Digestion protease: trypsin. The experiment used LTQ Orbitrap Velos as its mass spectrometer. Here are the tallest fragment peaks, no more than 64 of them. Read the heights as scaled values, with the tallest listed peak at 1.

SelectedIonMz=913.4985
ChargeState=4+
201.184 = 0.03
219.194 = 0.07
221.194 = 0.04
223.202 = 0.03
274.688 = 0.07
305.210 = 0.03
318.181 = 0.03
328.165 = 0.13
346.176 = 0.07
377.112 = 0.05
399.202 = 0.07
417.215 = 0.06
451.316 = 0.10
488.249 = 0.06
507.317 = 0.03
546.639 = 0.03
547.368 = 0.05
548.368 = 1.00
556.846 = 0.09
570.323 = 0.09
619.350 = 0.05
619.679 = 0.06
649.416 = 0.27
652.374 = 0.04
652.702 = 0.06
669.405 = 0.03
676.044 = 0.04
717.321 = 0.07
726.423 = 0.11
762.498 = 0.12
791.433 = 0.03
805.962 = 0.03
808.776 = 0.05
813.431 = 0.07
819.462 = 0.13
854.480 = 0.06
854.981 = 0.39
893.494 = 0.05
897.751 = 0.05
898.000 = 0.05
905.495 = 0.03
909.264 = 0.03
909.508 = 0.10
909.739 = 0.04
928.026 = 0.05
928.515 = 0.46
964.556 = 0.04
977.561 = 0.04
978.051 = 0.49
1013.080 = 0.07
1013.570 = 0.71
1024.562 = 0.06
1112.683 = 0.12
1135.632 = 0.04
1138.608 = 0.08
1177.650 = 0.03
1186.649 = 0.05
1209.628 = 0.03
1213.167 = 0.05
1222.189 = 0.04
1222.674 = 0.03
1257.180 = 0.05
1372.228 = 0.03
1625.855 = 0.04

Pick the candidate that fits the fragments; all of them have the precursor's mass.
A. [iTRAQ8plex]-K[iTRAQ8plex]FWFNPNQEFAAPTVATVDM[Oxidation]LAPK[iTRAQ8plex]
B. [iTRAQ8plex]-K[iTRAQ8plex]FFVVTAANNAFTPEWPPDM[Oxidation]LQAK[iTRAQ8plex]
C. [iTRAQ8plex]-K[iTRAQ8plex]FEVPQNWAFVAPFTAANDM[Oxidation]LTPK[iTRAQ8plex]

It is C, [iTRAQ8plex]-K[iTRAQ8plex]FEVPQNWAFVAPFTAANDM[Oxidation]LTPK[iTRAQ8plex]. The matched b and y ions number 3 for A, 1 for B and 22 for C.

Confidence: firm
Marked peaks:
- y2(2+), 274.688
- whole tag, 305.210
- AFV internal, 318.181
- PFT-H2O internal, 328.165
- PFT internal, 346.176
- NDM[Oxidation] internal, 377.112
- y1, 451.316
- PFTAA internal, 488.249
- b3(2+), 507.317
- y2, 548.368
- b4(2+), 556.846
- y3, 649.416
- b6(2+), 669.405
- b7(2+), 726.423
- y4, 762.498
- y12(2+), 813.431
- b8(2+), 819.462
- b9(2+), 854.981
- b10(2+), 928.515
- b11(2+), 978.051
- b12(2+), 1013.570
- y6, 1024.562
- b4, 1112.683
- b14(2+), 1135.632
- y7, 1138.608
- b15-NH3(2+), 1177.650
- y8, 1209.628
- b16-NH3(2+), 1213.167
- b17(2+), 1257.180
- y12, 1625.855